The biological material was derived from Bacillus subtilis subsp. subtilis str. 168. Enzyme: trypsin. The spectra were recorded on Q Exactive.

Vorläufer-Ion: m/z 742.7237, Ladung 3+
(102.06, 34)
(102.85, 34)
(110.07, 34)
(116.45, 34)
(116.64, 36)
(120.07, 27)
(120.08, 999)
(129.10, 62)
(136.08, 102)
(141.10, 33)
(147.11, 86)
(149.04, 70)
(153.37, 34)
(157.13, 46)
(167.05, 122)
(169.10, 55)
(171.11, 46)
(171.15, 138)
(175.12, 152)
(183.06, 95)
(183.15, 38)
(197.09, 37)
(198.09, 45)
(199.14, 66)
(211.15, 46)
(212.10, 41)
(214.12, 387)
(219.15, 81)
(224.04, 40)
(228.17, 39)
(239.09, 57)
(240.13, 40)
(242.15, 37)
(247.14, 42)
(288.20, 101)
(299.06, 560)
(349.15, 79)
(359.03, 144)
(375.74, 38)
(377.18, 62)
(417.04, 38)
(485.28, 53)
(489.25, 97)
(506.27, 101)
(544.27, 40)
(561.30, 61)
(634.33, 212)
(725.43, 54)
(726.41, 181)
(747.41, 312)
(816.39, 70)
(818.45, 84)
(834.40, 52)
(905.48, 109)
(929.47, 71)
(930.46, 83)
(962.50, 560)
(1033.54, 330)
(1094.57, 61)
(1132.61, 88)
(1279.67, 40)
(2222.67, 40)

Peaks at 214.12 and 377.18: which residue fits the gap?
The distance between the peaks is 163.06, which fits the residue mass of tyrosine (Y), 163.06.

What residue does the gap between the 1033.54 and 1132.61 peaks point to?
Difference 99.07, in line with valine (V) (residue mass 99.07).

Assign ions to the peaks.
  175.12 y_1 +R
  288.20 y_2 +L
  506.27 y_3 +W[Dioxidation]
  634.33 y_4 +Q
  747.41 y_5 +I
  818.45 y_6 +A
  905.48 y_7 +S
  962.50 y_8 +G
  1033.54 y_9 +A
  1132.61 y_10 +V
  1279.67 y_11 +F
  214.12 b_2 +VN
  377.18 b_3 +Y
  561.30 b_5 +AL
  834.40 b_8 +EGS
  1094.57 b_10 +IF
  489.25 y_3-NH3
  197.09 b_2-NH3
  544.27 b_5-NH3
  816.39 b_8-H2O
  929.47 b_9-H2O
  930.46 b_9-NH3
  171.11 int(VA)
  219.15 int(FV-CO)
  242.15 int(IQ)
  247.14 int(FV)
  349.15 int(NYA)
  102.06 immonium E
  120.08 immonium F
  136.08 immonium Y

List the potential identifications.
VNYALEGSIFVAGSAIQW[Dioxidation]LR
Certainty: good, 90%

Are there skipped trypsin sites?
Missed sites: 0.

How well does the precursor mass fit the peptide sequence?
Theoretical m/z = 742.7233, thus error = +0.5 ppm.

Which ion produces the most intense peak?
m/z 120.08 is due to immonium F, that is, the immonium ion of phenylalanine.

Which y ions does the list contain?
y1, y2, y3, y4, y5, y6, y7, y8, y9, y10 and y11.